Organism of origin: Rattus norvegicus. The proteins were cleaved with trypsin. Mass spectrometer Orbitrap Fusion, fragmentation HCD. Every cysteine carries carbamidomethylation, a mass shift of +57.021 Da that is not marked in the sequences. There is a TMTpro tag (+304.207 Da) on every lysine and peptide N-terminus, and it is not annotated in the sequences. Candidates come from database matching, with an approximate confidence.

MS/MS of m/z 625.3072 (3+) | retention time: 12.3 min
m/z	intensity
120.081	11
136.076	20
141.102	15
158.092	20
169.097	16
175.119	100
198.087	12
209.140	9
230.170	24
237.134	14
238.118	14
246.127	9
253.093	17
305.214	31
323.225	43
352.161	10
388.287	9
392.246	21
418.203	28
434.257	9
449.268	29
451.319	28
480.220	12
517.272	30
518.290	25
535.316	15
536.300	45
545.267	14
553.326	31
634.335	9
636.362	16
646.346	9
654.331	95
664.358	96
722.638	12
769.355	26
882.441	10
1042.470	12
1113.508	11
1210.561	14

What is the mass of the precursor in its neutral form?
Subtract 1.00728 from the m/z and multiply the result by 3: 1872.900 Da.

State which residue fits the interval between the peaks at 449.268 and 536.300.
The gap amounts to 87.032; the matching residue is serine (S) at residue mass 87.032.

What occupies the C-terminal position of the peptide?
R, that is, arginine.

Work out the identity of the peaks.
y1: 175.12
y3: 418.20
y4: 517.27
y5: 654.33
y6: 769.36
y7: 882.44
y8: 1042.47
y9: 1113.51
y10: 1210.56
b1: 392.25
b2: 449.27
b3: 536.30
b4: 664.36
y1-NH3: 158.09
b3-H2O: 518.29
b4-H2O: 646.35
a4: 636.36
PA-CO internal: 141.10
PA internal: 169.10
HV-CO internal: 209.14
HV internal: 237.13
DH internal: 253.09
DHV internal: 352.16
DHVQ internal: 480.22
intact tag: 305.21

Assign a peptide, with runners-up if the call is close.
{"SGSQPACLDHVQDR": 0.99}

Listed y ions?
y1, y3, y4, y5, y6, y7, y8, y9 and y10.

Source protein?
Breast cancer anti-estrogen resistance protein 3 homolog (Bcar3, D3ZAZ5), residues 315 to 328.